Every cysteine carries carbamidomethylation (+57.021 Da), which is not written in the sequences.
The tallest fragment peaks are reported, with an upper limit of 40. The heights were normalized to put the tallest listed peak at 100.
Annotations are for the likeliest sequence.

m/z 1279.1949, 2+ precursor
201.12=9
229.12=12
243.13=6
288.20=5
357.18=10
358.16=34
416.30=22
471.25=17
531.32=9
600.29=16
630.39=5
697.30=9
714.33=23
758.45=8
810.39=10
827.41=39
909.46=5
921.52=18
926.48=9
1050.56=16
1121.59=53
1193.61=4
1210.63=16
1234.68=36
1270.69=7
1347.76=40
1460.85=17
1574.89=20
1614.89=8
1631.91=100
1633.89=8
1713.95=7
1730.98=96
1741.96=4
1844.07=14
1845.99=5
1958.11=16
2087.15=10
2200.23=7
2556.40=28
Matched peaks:
mz,ion
288.20,y2
416.30,y3
531.32,y4
630.39,y5
758.45,y6
921.52,y7
1050.56,y8
1121.59,y9
1234.68,y10
1347.76,y11
1460.85,y12
1574.89,y13
1631.91,y14
1730.98,y15
1844.07,y16
1958.11,y17
2087.15,y18
2200.23,y19
229.12,b2
358.16,b3
471.25,b4
600.29,b5
714.33,b6
827.41,b7
926.48,b8
1210.63,b11
1614.89,y14-NH3
1713.95,y15-NH3
697.30,b6-NH3
810.39,b7-NH3
909.46,b8-NH3
1193.61,b11-NH3
201.12,a2
1270.69,prec-NH3++
243.13,int. LE
357.18,int. LEN
Plausible peptides:
1) DLELENIVGNLLIAEYQVDKLR | 99%
Modified residues: none
Theoretical neutral mass: 2556.3799 Da
Mass error: -1.8 ppm
Protein: Uncharacterized protein (NVIE_025950, A0A060HTV4)
Protein's organism: Nitrososphaera viennensis
Observed mass: 2556.375 Da

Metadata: The sample is from Nitrososphaera viennensis EN76. Conditions of this sample: strain: EN76; material: cells; treatment: copper limitation (TETA chelator); time: 13 days; extract: TRIzol protein extract. For digestion, trypsin was used. Spectra were acquired on Q Exactive Plus. Fragment peaks have been charge-reduced to 1+ wherever their charge could be determined.